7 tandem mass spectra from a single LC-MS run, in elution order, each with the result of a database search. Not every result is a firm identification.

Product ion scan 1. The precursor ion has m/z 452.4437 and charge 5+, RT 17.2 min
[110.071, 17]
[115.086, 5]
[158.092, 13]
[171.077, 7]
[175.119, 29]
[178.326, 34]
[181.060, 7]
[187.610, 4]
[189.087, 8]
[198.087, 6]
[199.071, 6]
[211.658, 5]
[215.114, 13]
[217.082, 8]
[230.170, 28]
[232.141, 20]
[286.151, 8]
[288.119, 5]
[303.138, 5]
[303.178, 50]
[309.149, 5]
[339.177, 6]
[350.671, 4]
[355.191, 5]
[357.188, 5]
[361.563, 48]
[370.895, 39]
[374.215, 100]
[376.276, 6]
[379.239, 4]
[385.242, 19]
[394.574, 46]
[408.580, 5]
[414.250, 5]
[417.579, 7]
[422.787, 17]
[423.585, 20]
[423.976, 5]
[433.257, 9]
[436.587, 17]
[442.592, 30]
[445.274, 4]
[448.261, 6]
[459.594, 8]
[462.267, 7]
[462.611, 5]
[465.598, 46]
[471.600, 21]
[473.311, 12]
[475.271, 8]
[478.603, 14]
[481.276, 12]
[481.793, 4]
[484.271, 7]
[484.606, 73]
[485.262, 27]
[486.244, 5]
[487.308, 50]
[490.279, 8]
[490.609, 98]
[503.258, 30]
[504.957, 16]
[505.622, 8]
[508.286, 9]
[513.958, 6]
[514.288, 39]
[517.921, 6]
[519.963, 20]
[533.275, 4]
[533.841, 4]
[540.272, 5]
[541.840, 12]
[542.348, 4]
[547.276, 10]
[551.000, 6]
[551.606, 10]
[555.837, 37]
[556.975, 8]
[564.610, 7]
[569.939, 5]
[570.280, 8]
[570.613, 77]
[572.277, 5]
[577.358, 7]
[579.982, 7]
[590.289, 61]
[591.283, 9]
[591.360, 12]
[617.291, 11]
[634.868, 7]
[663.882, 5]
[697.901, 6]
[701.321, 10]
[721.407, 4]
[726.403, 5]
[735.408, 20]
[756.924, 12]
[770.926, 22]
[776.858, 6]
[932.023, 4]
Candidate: K(+229.16)EK(+229.16)EHASGSGAQSEAAGR, 70%; (+229.16)-KEK(+229.16)EHASGSGAQSEAAGR, 30%
Protein: Nuclear mitotic apparatus protein 1 (NUMA1, Q14980); Organism: Homo sapiens; Observed mass: 2257.182 Da
Labelled peaks (first sequence): 110.071 is imm(H), 158.092 is y1-NH3, 175.119 is y1, 187.610 is y4++, 189.087 is int(SE-CO), 199.071 is int(SE-H2O), 215.114 is y2-NH3, 217.082 is int(SE), 230.170 is cleaved tag, 232.141 is y2, 286.151 is y3-NH3, 288.119 is int(SEA), 303.178 is y3, 350.671 is y7-H2O++, 357.188 is y4-NH3, 370.895 is b5+++, 374.215 is y4, 394.574 is b6+++, 422.787 is b3++, 423.585 is b7+++, 442.592 is b8+++, 471.600 is b9+++, 487.308 is b2, 490.609 is b10+++, 503.258 is y5, 514.288 is b11+++, 555.837 is b5++, 556.975 is b12+++, 572.277 is y6-H2O, 590.289 is y6, 591.360 is b6++, 634.868 is b7++, 701.321 is y7-NH3, 726.403 is b10-H2O++, 735.408 is b10++, 770.926 is b11++

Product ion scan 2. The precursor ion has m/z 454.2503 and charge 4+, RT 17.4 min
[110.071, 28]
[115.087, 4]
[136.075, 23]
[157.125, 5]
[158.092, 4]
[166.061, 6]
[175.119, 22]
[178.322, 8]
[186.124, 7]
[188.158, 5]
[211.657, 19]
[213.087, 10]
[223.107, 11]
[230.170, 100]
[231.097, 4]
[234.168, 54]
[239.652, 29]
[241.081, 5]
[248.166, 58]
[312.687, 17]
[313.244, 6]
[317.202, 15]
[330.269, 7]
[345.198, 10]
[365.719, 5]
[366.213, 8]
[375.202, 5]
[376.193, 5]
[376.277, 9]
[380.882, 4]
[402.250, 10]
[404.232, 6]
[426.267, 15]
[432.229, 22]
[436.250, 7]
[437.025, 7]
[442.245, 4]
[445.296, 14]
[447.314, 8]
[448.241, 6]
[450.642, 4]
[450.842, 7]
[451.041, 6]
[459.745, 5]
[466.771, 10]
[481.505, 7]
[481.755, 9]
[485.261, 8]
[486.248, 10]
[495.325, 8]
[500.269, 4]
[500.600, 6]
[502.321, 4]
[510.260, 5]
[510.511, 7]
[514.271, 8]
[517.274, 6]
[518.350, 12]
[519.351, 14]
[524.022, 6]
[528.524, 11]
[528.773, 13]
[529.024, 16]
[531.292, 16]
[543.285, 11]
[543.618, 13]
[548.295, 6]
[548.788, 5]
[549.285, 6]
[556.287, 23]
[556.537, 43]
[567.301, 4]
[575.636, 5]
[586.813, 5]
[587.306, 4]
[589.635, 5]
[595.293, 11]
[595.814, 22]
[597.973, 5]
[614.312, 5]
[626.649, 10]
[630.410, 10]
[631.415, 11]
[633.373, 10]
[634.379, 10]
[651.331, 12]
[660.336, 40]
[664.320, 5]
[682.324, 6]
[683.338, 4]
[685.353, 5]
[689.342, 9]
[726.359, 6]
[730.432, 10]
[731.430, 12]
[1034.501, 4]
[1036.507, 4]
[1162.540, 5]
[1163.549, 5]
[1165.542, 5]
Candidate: K(+229.16)HEEEEAK(+229.16)AER, 95%
Calculated monoisotopic mass: 1812.9736 Da; Share of listed intensity explained: 35%; Bonds covered: 8 of 10; Protein: Proteasome subunit alpha type-4 (PSMA4, P25789); Organism: Homo sapiens; Observed mass: 1812.972 Da
Labelled peaks: 110.071 is imm(H), 158.092 is y1-NH3, 175.119 is y1, 230.170 is cleaved tag, 239.652 is b2-NH3++, 248.166 is b2++, 312.687 is b3++, 330.269 is a1, 375.202 is y3, 402.250 is y5++, 466.771 is y6++, 486.248 is y10+++, 495.325 is b2, 531.292 is y7++, 586.813 is y8-H2O++, 587.306 is y8-NH3++, 595.814 is y8++, 651.331 is y9-H2O++, 660.336 is y9++

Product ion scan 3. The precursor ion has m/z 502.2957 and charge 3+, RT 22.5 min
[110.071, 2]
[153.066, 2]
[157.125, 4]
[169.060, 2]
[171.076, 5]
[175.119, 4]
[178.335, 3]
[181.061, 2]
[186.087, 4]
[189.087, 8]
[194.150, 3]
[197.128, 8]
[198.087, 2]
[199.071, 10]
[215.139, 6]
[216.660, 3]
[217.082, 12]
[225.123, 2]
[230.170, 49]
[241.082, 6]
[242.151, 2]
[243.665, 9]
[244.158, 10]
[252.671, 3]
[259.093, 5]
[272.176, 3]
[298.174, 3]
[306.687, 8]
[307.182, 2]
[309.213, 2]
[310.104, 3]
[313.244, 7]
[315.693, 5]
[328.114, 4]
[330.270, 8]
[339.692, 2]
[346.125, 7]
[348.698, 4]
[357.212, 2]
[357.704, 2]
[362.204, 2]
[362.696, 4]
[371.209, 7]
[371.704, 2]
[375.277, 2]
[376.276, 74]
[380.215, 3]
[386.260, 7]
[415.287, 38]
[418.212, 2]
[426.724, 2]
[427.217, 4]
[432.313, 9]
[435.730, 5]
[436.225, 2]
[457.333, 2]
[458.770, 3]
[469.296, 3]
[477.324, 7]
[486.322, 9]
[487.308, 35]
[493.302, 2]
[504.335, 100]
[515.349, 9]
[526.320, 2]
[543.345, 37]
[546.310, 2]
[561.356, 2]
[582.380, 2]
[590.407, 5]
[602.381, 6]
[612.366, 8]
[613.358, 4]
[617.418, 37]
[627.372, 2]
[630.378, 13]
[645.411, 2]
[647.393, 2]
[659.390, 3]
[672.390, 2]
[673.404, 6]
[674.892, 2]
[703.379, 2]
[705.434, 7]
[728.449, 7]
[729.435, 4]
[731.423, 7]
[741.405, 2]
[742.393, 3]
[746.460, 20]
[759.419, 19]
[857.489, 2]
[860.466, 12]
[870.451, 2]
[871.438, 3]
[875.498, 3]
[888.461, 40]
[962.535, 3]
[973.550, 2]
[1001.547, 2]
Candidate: (+229.16)-KGQSEEIQK(+229.16), 60%; K(+229.16)GQSEEIQK(+229.16), 35%
Protein: Large ribosomal subunit protein eL24 (RPL24, P83731); Organism: Homo sapiens; Observed mass: 1503.865 Da
Labelled peaks (first sequence): 186.087 is int(GQ), 189.087 is int(SE-CO), 199.071 is int(SE-H2O), 217.082 is int(SE), 230.170 is cleaved tag, 241.082 is int(EE-H2O), 242.151 is int(IQ), 244.158 is y2-NH3++, 252.671 is y2++, 259.093 is int(EE), 272.176 is b3++, 306.687 is b4-H2O++, 307.182 is b4-NH3++, 309.213 is y3++, 315.693 is b4++, 328.114 is int(SEE-H2O), 330.270 is a1, 346.125 is int(SEE), 371.209 is b5-H2O++, 371.704 is b5-NH3++, 376.276 is y1, 380.215 is b5++, 415.287 is b2, 435.730 is b6-H2O++, 436.225 is b6-NH3++, 486.322 is y2-H2O, 487.308 is y2-NH3, 504.335 is y2, 515.349 is a3, 526.320 is b3-NH3, 543.345 is b3, 602.381 is a4, 612.366 is b4-H2O, 617.418 is y3, 630.378 is b4, 728.449 is y4-H2O, 729.435 is y4-NH3, 731.423 is a5, 741.405 is b5-H2O, 742.393 is b5-NH3, 746.460 is y4, 759.419 is b5, 857.489 is y5-H2O, 860.466 is a6, 870.451 is b6-H2O, 871.438 is b6-NH3, 875.498 is y5, 888.461 is b6, 962.535 is y6, 973.550 is a7, 1001.547 is b7

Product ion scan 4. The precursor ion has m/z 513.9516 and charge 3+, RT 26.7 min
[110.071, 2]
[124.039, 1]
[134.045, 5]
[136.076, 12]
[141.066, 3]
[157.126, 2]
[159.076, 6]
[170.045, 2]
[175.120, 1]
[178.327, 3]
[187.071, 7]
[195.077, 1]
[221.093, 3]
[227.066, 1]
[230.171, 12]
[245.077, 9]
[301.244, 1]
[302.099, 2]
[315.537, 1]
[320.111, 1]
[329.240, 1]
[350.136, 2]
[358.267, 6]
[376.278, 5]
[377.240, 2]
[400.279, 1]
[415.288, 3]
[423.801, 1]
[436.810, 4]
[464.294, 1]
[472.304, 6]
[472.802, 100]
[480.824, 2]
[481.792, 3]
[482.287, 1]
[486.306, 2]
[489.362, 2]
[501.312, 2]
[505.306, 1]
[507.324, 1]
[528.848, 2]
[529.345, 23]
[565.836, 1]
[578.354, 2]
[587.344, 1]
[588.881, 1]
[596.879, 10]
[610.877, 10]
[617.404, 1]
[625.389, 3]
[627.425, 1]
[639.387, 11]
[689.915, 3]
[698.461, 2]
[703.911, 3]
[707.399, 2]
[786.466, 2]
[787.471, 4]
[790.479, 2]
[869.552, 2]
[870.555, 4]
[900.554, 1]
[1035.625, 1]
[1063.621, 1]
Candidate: (+229.16)-KK(+229.16)NDIYGED, 80%; K(+229.16)K(+229.16)NDIYGED, 15%
Protein: Rab GDP dissociation inhibitor beta (GDI2, P50395); Organism: Homo sapiens; Observed mass: 1538.833 Da
Labelled peaks (first sequence): 134.045 is y1, 136.076 is imm(Y), 159.076 is int(GE-CO), 187.071 is int(GE), 221.093 is int(YG), 230.171 is cleaved tag, 245.077 is y2-H2O, 302.099 is y3-H2O, 320.111 is y3, 350.136 is int(YGE), 358.267 is b1, 415.288 is b3++, 464.294 is b4-NH3++, 472.802 is b4++, 529.345 is b5++, 610.877 is b6++, 639.387 is b7++, 703.911 is b8++

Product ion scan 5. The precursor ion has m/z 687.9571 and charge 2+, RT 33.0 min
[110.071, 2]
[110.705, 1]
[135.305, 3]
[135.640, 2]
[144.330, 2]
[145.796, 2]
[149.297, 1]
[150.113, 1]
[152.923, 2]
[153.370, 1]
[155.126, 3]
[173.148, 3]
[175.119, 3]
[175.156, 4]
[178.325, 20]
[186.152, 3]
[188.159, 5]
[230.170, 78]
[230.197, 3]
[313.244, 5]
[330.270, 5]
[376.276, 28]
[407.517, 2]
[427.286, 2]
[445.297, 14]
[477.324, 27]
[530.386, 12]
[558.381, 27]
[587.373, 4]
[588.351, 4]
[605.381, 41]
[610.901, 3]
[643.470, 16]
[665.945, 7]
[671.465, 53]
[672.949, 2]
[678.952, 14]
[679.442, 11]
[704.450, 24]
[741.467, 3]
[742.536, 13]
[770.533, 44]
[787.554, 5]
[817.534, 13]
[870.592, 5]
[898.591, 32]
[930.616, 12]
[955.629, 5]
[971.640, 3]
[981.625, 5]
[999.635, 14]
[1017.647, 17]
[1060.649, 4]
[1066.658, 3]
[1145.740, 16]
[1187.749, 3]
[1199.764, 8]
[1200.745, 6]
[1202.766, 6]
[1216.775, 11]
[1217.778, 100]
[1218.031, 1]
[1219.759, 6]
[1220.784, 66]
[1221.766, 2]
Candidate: K(+229.16)SLLVQTK(+229.16), 90%; (+229.16)-KSLLVQTK(+229.16), 5%
Calculated monoisotopic mass: 1373.9012 Da; Share of listed intensity explained: 61%; Bonds covered: 7 of 7; Protein: Large ribosomal subunit protein uL3 (RPL3, P39023); Organism: Homo sapiens; Observed mass: 1373.900 Da
Labelled peaks (first sequence): 230.170 is cleaved tag, 330.270 is a1, 376.276 is y1, 427.286 is b2-H2O, 445.297 is b2, 477.324 is y2, 530.386 is a3, 558.381 is b3, 587.373 is y3-H2O, 588.351 is y3-NH3, 605.381 is y3, 643.470 is a4, 671.465 is b4, 678.952 is parent-H2O++, 679.442 is parent-NH3++, 704.450 is y4, 742.536 is a5, 770.533 is b5, 817.534 is y5, 870.592 is a6, 898.591 is b6, 930.616 is y6, 971.640 is a7, 981.625 is b7-H2O, 999.635 is b7, 1017.647 is y7

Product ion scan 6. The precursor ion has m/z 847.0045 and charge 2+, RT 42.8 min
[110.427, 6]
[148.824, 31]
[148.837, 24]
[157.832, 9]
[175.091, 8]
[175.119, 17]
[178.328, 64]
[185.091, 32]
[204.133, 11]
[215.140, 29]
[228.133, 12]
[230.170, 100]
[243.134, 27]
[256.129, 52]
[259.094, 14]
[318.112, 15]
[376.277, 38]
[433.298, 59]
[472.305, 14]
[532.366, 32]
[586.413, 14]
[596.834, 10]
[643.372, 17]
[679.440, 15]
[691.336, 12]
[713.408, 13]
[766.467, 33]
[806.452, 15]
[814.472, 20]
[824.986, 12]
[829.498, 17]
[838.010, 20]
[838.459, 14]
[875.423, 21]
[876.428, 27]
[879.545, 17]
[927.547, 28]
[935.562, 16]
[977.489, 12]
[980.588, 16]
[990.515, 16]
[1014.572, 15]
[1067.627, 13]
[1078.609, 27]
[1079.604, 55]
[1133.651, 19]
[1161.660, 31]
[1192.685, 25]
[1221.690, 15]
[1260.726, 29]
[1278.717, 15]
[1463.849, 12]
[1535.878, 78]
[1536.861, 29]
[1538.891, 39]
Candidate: K(+229.16)GGPGSTLSFVGK(+229.16), 55%; (+229.16)-KGGPGSTLSFVGK(+229.16), 40%
Protein: Telomerase RNA component interacting RNase (TRIR, Q9BQ61); Organism: Homo sapiens; Observed mass: 1691.994 Da
Labelled peaks (first sequence): 230.170 is cleaved tag, 376.277 is y1, 433.298 is y2, 472.305 is b3, 532.366 is y3, 679.440 is y4, 713.408 is b6, 766.467 is y5, 814.472 is b7, 838.010 is parent-H2O++, 879.545 is y6, 927.547 is b8, 980.588 is y7, 1014.572 is b9, 1067.627 is y8, 1133.651 is a10, 1161.660 is b10, 1221.690 is y10, 1260.726 is b11, 1278.717 is y11

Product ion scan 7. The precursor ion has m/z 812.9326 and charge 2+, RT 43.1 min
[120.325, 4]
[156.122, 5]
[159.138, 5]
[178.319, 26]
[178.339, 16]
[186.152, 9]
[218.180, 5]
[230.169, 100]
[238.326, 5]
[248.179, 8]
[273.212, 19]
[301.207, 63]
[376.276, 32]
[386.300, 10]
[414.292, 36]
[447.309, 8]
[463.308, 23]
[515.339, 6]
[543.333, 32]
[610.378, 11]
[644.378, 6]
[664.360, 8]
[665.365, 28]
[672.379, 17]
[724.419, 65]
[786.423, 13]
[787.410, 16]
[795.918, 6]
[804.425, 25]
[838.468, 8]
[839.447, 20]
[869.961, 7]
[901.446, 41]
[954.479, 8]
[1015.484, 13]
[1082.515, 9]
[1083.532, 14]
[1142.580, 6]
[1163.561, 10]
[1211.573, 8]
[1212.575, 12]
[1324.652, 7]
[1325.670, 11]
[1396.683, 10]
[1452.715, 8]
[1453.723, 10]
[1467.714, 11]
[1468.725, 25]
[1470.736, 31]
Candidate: (+229.16)-AIEENN(+0.98)NFSK(+229.16), 70%; (+229.16)-ALEENN(+0.98)NFSK(+229.16), 25%
Observed mass: 1623.851 Da
Labelled peaks (first sequence): 230.169 is cleaved tag, 273.212 is a1, 301.207 is b1, 376.276 is y1, 386.300 is a2, 414.292 is b2, 463.308 is y2, 515.339 is a3, 543.333 is b3, 610.378 is y3, 644.378 is a4, 672.379 is b4, 724.419 is y4, 786.423 is b5, 804.425 is parent-NH3++, 839.447 is y5, 901.446 is b6, 1015.484 is b7, 1211.573 is y8, 1212.575 is y8 isotope, 1324.652 is y9

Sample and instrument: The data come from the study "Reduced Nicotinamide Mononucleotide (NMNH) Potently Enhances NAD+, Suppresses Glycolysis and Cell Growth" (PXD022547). The sample was prepared from Homo sapiens. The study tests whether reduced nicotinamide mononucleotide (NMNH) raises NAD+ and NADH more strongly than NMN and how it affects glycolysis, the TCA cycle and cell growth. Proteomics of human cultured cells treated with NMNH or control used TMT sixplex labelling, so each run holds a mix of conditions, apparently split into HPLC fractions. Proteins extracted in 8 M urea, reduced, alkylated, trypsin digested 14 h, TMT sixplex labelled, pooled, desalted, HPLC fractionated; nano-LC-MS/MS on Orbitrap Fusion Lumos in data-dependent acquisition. Recorded for this sample: material: cultured cells. The proteins were cleaved with trypsin. Instrument = Orbitrap Fusion Lumos; fragmentation = HCD.